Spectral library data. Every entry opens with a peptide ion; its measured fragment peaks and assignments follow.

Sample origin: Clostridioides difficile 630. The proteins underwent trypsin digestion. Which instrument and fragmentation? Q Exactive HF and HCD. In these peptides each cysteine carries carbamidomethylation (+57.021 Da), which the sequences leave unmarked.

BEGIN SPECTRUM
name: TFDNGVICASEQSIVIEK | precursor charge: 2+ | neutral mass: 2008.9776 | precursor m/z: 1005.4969
120.081 24 (immonium F)
129.102 25 (y1-H2O)
130.087 13 (y1-NH3)
136.076 10
147.113 31 (y1)
159.091 6
173.128 6
185.166 10 (int VI-CO)
213.160 7 (int VI)
215.138 9
221.129 58 (a2)
240.135 6
249.124 22 (b2)
258.146 12 (y2-H2O)
271.140 13 (int NGV)
273.343 6
276.156 25 (y2)
287.098 26 (int DNG)
305.962 7
305.996 20
339.165 52
341.148 7
364.152 9 (b3)
386.168 7 (int DNGV)
389.240 35 (y3)
433.173 7
452.176 8
458.241 14
470.192 8
486.235 23
488.227 8
488.308 61 (y4)
489.462 6
500.180 8
517.206 11 (b5-H2O)
518.188 25 (b5-NH3)
535.213 11 (b5)
571.250 12
589.265 28
599.246 23
601.395 13 (y5)
606.287 7 (a6)
616.276 26 (b6-H2O)
617.256 28 (b6-NH3)
634.278 24 (b6)
688.424 21 (y6)
689.280 6
730.328 6
758.315 10
797.384 8
799.444 7
816.484 9 (y7)
857.382 7
871.401 8
945.520 26 (y8)
972.977 41
973.477 89
1032.551 31 (y9)
1076.515 9
1103.608 40 (y10)
1246.614 7 (y11-NH3)
1263.623 85 (y11)
1320.562 10
1376.709 100 (y12)
END SPECTRUM
Confidence: 0.99

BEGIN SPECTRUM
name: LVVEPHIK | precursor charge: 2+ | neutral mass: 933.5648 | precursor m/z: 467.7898
102.056 1 (immonium E)
110.072 3 (immonium H)
120.081 3
129.102 7 (y1-H2O)
130.087 5 (y1-NH3)
136.076 4
143.118 13
147.113 5 (y1)
159.113 1
166.062 3
171.150 5 (int VV-CO)
173.129 5
175.120 1
185.165 100 (a2)
187.144 3
199.144 4 (int VV)
199.181 3
201.123 7 (int VE-CO)
207.124 5 (int PH-CO)
211.882 2
211.902 2
213.160 31 (b2)
215.141 1
223.156 2 (int HI-CO)
226.119 1
227.138 1
229.118 6 (int VE)
235.119 36 (int PH)
251.150 6 (int HI)
254.151 1
260.198 8 (y2)
312.230 1 (b3)
321.156 2
346.152 3 (int EPH-H2O)
348.203 10 (int PHI)
364.162 3 (int EPH)
366.214 3
379.246 1 (y3-H2O)
397.256 13 (y3)
431.243 2
435.234 3
459.236 2
463.231 16 (int VEPH)
476.301 3 (y4-H2O)
477.244 1 (int EPHI)
494.309 81 (y4)
516.792 2
548.317 6
555.265 1
558.314 1
562.299 1
576.314 14
604.335 4
605.342 9 (y5-H2O)
623.351 10 (y5)
675.381 3 (b6)
722.420 65 (y6)
722.567 2
736.398 1
820.410 1
821.492 11 (y7)
846.465 1
947.474 1
END SPECTRUM
Confidence: 0.99

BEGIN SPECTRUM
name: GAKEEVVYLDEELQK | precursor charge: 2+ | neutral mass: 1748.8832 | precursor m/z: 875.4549
120.081 7
120.935 5
129.103 100 (y1-H2O)
130.086 5 (y1-NH3)
136.076 16 (immonium Y)
147.113 7 (y1)
175.120 6
180.103 4
186.124 4
198.088 16
216.099 35
232.140 8
239.149 4 (b3-H2O)
240.133 6 (b3-NH3)
251.157 5
257.160 18 (b3)
258.145 18 (y2-NH3)
275.170 8 (y2)
283.180 5
301.187 7
305.962 5
305.996 12
311.172 26 (int AKE-H2O)
329.182 49 (int AKE)
352.043 4
358.163 6 (int EEV)
368.190 7 (b4-H2O)
374.117 5 (int DEE)
386.204 22 (b4)
388.256 8 (y3)
402.213 4
428.253 26
429.250 5
515.247 20 (b5)
517.303 6 (y4)
533.308 6
585.321 6
614.317 20 (b6)
619.071 4
646.340 7 (y5)
661.364 36
713.384 7 (b7)
744.385 4
761.373 16 (y6)
763.362 4
811.419 5 (y13^2)
831.435 20
961.503 19
1037.522 32 (y8)
1062.546 25
1128.591 5
1136.583 28 (y9)
1145.597 19
1146.582 8
1209.589 21
1235.659 8 (y10)
1236.648 9
1258.666 23
1322.677 15
1357.749 5
1358.732 13
1365.693 14
1421.709 6
1494.736 16
END SPECTRUM
Confidence: 0.90

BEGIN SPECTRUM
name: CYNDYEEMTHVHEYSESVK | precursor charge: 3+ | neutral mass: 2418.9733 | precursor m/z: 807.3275
110.072 10 (immonium H)
120.081 7
129.102 12 (y1-H2O)
130.087 11 (y1-NH3)
133.043 21 (a1)
136.076 31 (immonium Y)
147.113 16 (y1)
205.097 9
209.999 6
212.103 10
230.077 8 (int ND)
233.093 7
233.166 12
246.182 7 (y2)
251.084 6
279.079 36
283.139 6
293.113 5 (int YE)
296.107 89 (a2)
307.077 7
324.101 15 (b2)
333.214 13 (y3)
376.106 5
393.140 8 (int YND)
421.119 10 (b3-NH3)
438.144 7 (b3)
519.117 5
528.160 4
536.145 14 (b4-NH3)
544.180 5
545.184 7
549.290 7 (y5)
553.171 6 (b4)
607.791 6 (y10^2)
636.338 7
658.321 8 (y11^2)
680.252 8
707.254 9
708.250 34
712.362 10 (y6)
723.832 6 (y12^2)
779.323 100
788.360 9 (y13^2)
841.397 13 (y7)
843.870 5 (y14-H2O^2)
852.344 9
852.876 10 (y14^2)
860.876 7
861.367 5
917.354 6
934.414 14 (y15^2)
978.453 37 (y8)
981.365 5
983.392 4
991.931 10 (y16^2)
992.417 7
1040.424 6 (y17-NH3^2)
1048.950 13 (y17^2)
1077.525 15 (y9)
1078.506 5
1096.406 13
1214.576 10 (y10)
1231.531 6
1315.637 8 (y11)
END SPECTRUM
Confidence: 0.90

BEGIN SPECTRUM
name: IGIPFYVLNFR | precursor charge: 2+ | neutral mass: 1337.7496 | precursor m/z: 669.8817
109.591 4
120.081 10 (immonium F)
129.102 6
134.025 4
159.465 5
171.113 10 (b2)
175.118 8 (y1)
197.794 5
217.134 79 (int PF-CO)
245.129 42 (int PF)
305.974 10
306.009 5
322.187 6 (y2)
350.226 5
361.026 7
408.194 24 (int PFY)
409.188 5
436.233 6 (y3)
507.259 6 (int PFYV)
528.287 9 (y8^2)
549.316 18 (y4)
648.386 32 (y5)
666.299 5
811.446 85 (y6)
856.260 5
958.507 44 (y7)
1038.552 5 (y8-NH3)
1055.566 100 (y8)
END SPECTRUM
Confidence: 0.99